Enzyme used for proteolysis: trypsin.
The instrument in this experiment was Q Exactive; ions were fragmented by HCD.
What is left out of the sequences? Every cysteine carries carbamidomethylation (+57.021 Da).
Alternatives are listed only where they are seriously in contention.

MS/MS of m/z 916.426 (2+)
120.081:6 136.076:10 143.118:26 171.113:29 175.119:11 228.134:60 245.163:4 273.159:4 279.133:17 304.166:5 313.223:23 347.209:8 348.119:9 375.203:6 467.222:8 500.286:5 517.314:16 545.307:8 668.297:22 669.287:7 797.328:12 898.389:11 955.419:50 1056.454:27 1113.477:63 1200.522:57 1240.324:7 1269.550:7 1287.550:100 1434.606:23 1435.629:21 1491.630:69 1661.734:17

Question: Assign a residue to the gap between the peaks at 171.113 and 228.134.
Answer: That is a gap of 57.021, so it matches glycine (G) (residue mass 57.021).

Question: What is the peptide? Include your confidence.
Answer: AVGLGFSSGTGTESNYER
Confidence: secure

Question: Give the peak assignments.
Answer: 120.081: immonium F, 136.076: immonium Y, 143.118: a2, 171.113: b2, 175.119: y1, 228.134: b3, 304.166: y2, 375.203: int(GLGF), 467.222: y3, 517.314: a6, 545.307: b6, 668.297: y5, 797.328: y6, 898.389: y7, 955.419: y8, 1056.454: y9, 1113.477: y10, 1200.522: y11, 1269.550: y12-H2O, 1287.550: y12, 1434.606: y13, 1491.630: y14, 1661.734: y16

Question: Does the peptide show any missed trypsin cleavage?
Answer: Zero.

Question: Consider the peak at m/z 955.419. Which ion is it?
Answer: The peak at m/z 955.419 is the ion y8, which here means the last 8 residues (GTESNYER), charge 1+.